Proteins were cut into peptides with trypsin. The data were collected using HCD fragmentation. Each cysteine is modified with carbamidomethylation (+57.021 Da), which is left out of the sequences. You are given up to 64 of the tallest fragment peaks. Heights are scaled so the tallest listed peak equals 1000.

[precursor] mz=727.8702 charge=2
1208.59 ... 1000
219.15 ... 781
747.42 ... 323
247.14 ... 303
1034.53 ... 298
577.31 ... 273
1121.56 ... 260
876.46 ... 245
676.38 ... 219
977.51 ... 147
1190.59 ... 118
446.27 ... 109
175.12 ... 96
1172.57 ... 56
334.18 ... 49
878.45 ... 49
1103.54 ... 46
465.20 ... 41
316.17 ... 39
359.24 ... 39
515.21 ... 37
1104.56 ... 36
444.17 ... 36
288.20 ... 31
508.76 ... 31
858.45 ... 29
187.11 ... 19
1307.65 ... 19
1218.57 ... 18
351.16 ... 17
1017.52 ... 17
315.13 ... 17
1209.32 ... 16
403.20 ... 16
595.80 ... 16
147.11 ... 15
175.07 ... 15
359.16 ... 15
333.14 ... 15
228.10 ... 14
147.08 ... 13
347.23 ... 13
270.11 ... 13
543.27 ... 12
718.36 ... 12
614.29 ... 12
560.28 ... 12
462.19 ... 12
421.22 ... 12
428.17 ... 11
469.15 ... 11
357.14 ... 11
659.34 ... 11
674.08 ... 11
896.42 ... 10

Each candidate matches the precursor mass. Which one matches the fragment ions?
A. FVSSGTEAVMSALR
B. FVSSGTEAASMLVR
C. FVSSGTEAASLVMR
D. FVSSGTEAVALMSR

FVSSGTEAVMSALR (A). Series b and y, matched ions: 15 for A, 11 for B, 11 for C and 12 for D.

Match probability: 99%
Peak labels: {"internal SS-CO": 147.08, "internal SS": 175.07, "y1": 175.12, "internal VS": 187.11, "a2": 219.15, "b2": 247.14, "y2": 288.20, "b3-H2O": 316.17, "internal SSGT": 333.14, "b3": 334.18, "internal GTEA": 359.16, "y3": 359.24, "b4-H2O": 403.20, "y4": 446.27, "y10-H2O++": 508.76, "y5-NH3": 560.28, "y5": 577.31, "y12-H2O++": 595.80, "y6": 676.38, "y7": 747.42, "y8-H2O": 858.45, "y8": 876.46, "y9": 977.51, "y10": 1034.53, "y11-H2O": 1103.54, "y11": 1121.56, "y12-H2O": 1190.59, "y12": 1208.59, "y13": 1307.65}